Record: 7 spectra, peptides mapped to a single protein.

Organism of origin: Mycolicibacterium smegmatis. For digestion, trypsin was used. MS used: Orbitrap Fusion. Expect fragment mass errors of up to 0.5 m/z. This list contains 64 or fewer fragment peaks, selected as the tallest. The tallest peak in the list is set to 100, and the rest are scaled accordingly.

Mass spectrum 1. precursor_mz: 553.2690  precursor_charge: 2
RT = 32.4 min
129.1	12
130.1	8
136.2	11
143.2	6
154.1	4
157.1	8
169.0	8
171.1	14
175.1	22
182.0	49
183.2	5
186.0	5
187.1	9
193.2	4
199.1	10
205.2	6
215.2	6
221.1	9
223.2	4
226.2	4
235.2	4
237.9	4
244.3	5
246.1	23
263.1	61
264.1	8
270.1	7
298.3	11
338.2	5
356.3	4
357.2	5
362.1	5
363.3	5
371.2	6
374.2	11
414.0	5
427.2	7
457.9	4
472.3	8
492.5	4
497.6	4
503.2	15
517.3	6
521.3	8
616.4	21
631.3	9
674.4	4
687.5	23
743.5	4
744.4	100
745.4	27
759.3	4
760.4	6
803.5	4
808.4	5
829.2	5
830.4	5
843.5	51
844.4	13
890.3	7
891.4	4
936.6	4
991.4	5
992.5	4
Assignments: y1 +R (175.1), y2 +A (246.1), y3 +Q (374.2), y4 +E (503.2), y5 +L (616.4), y6 +A (687.5), y7 +G (744.4), y8 +V (843.5), b2 +DM[+15.9949] (263.1), b3 +V (362.1), y1-H2O (157.1), y3-H2O (356.3), y3-NH3 (357.2), a2 (235.2), y7 iso1 (745.4), y8 iso1 (844.4)
Peptide call: DM[+15.9949]VGALEQAR (0.99)

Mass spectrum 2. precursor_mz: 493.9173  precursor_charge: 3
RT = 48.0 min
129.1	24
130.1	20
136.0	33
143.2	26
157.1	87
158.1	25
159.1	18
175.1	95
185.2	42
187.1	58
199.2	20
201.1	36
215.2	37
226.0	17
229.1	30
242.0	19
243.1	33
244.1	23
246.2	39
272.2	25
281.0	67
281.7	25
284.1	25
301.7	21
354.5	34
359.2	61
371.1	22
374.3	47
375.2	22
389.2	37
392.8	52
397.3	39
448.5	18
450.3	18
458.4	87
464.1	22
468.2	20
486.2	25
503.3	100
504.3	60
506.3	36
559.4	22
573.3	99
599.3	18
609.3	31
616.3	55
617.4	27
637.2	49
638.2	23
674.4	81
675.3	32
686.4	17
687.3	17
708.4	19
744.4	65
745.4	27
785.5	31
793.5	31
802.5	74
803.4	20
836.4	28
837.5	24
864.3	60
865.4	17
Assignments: y1 +R (175.1), y2 +A (246.2), y3 +Q (374.3), y4 +E (503.3), y5 +L (616.3), y6 +A (687.3), y7 +G (744.4), b4 (506.3), b5 +M (637.2), b7 +VG (793.5), b7^2+ (397.3), b8 +A (864.3), y1-H2O (157.1), y2-NH3 (229.1), y4-NH3 (486.2), y5-NH3 (599.3), immonium Y (136.0), y5 iso1 (617.4), b5 iso1 (638.2), y7 iso1 (745.4), b8 iso1 (865.4)
Peptide call: AYRDMVGALEQAR (0.99)

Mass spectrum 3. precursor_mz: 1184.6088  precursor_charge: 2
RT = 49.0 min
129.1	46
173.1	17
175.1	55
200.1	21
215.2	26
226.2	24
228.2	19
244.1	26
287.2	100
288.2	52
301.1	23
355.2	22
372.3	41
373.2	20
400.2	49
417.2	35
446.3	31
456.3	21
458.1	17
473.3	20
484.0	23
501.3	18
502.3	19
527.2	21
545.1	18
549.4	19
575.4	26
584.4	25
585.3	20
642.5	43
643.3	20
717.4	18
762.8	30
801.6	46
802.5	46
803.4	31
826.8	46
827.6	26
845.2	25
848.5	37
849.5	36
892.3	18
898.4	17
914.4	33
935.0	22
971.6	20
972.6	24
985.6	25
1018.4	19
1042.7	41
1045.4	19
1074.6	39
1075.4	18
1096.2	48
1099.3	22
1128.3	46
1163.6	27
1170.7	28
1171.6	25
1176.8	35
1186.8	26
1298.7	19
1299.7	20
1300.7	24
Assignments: y1 +R (175.1), y3 +EL (417.2), y7 (801.6), y8 +L (914.4), y9 +G (971.6), y10 +A (1042.7), y12 +GA (1170.7), y14 +GA (1298.7), y16^2+ +PQ (762.8), y17^2+ +K (826.8), b2 +TA (173.1), b3 +N (287.2), b4 +I (400.2), b5 +T (501.3), b7 +TD (717.4), b6-H2O (584.4), a5 (473.3), y12 iso1 (1171.6)
Peptide call: TANITTDKPQGAGAAGLPTADELR (0.99)

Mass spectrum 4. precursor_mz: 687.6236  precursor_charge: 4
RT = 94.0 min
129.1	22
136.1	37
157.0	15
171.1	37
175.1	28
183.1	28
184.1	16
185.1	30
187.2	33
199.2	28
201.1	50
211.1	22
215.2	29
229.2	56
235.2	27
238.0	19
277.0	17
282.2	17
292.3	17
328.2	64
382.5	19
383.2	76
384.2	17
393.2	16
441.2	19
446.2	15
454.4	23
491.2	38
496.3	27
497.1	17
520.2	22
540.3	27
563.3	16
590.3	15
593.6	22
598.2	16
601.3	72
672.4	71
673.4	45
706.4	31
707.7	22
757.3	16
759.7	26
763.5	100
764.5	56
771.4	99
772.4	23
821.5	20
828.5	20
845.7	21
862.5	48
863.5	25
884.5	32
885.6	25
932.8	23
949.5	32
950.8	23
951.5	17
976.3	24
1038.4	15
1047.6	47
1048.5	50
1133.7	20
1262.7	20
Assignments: y1 +R (175.1), y3 +HA (383.2), y4 +I (496.3), y6 +PL (706.4), y7 +G (763.5), y7^2+ (382.5), y8 +V (862.5), y11 +GTL (1133.7), y12 +E (1262.7), y15^2+ +PSA (759.7), y17^2+ +GD (845.7), y19^2+ +PI (950.8), y24^3+ (821.5), b2 +VV (199.2), b5 +SAY (520.2), y1-H2O (157.0), y2-NH3 (229.2), a2 (171.1), immonium Y (136.1), y3 iso1 (384.2), y7 iso1 (764.5), y8 iso1 (863.5)
Peptide call: VVSAYQSLPIGDPSAEGTLVGPLIHAR (0.99)

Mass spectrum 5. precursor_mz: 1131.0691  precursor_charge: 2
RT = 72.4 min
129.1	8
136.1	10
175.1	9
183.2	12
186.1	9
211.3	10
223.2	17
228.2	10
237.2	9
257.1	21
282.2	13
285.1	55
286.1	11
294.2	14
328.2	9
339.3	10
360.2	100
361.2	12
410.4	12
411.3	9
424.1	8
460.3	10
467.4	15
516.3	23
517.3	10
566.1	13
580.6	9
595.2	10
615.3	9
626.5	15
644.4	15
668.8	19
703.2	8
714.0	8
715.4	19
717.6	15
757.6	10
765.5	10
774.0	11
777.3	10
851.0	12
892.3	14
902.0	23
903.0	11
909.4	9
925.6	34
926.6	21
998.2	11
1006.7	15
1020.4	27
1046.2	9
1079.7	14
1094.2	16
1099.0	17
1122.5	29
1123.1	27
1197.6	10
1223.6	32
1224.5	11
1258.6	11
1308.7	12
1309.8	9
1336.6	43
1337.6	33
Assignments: y2 +FG (223.2), y3 +H (360.2), y5 +GV (516.3), y6 +Q (644.4), y7 +A (715.4), y9 +PL (925.6), b2 +RA (228.2), b7 (757.6), b11 (1223.6), b12 +L (1336.6), b13^2+ +P (717.6), b14^2+ +L (774.0), a1 (129.1), a6 (615.3), a12 (1308.7), immonium Y (136.1), y3 iso1 (361.2), y5 iso1 (517.3), y9 iso1 (926.6), b11 iso1 (1224.5), b12 iso1 (1337.6)
Peptide call: RATNTVNYSSELPLAQGVHFG (0.99)

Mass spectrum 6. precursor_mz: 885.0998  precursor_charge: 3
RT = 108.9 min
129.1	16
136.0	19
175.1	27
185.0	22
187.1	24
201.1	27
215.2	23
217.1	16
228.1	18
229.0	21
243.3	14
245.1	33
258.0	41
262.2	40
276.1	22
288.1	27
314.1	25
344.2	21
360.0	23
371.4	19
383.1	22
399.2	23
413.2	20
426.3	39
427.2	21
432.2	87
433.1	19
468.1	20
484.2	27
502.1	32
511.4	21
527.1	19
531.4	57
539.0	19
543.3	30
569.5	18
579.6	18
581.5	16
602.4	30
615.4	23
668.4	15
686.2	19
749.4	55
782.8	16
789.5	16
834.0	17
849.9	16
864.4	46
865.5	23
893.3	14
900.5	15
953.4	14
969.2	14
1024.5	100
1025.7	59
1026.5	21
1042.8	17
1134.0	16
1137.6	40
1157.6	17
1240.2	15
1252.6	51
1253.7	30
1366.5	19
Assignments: y1 +R (175.1), y2 +S (262.2), y4 +GL (432.2), y5 +V (531.4), y6 +A (602.4), y7 +F (749.4), y8 +D (864.4), y9 +C[+57.0215] (1024.5), y10 +I (1137.6), y10^2+ (569.5), y11 +D (1252.6), b2 +IT (215.2), b6 (615.4), b9 +GEV (900.5), b11 +QE (1157.6), b17^2+ (953.4), b23^2+ (1240.2), y2-NH3 (245.1), b4-H2O (413.2), b5-H2O (484.2), a2 (187.1), y4 iso1 (433.1), y8 iso1 (865.5), y11 iso1 (1253.7)
Peptide call: ITSEALGEVQEMIDIC[+57.0215]DFAVGLSR (0.99)

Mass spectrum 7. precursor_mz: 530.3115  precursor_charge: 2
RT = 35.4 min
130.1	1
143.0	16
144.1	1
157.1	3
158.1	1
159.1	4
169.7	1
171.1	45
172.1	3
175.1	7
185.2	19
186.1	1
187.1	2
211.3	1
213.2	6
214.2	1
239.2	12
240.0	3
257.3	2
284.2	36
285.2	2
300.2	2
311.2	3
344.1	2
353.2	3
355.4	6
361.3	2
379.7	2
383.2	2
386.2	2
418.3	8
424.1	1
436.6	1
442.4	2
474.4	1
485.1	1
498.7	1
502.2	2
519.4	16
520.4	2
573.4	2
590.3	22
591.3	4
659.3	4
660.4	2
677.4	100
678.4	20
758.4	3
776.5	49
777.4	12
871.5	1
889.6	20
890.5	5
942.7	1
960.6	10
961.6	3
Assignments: y1 +R (175.1), y3 +SV (361.3), y4 +G (418.3), y5 +T (519.4), y6 +A (590.3), y7 +S (677.4), y8 +V (776.5), y9 +L (889.6), y10 +A (960.6), b2 +VA (171.1), b3 +L (284.2), b4 +V (383.2), y1-H2O (157.1), y5-NH3 (502.2), y6-NH3 (573.4), y7-H2O (659.3), y8-H2O^2+ (379.7), a2 (143.0), a4 (355.4), a5 (442.4), y5 iso1 (520.4), y6 iso1 (591.3), y7 iso1 (678.4), y8 iso1 (777.4), y9 iso1 (890.5), y10 iso1 (961.6)
Peptide call: VALVSATGSVR (0.99)

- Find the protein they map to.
  aldehyde dehydrogenase (NAD(+)) (pcd, I7G4T8).

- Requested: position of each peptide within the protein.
  TANITTDKPQGAGAAGLPTADELR (2-25), ITSEALGEVQEMIDICDFAVGLSR (125-148), VALVSATGSVR (253-263), VVSAYQSLPIGDPSAEGTLVGPLIHAR (336-362), AYRDMVGALEQAR (363-375), DMVGALEQAR (366-375), RATNTVNYSSELPLAQGVHFG (507-527).

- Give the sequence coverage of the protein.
  Of the 527 residues in the protein, the peptides cover 120, or 23%.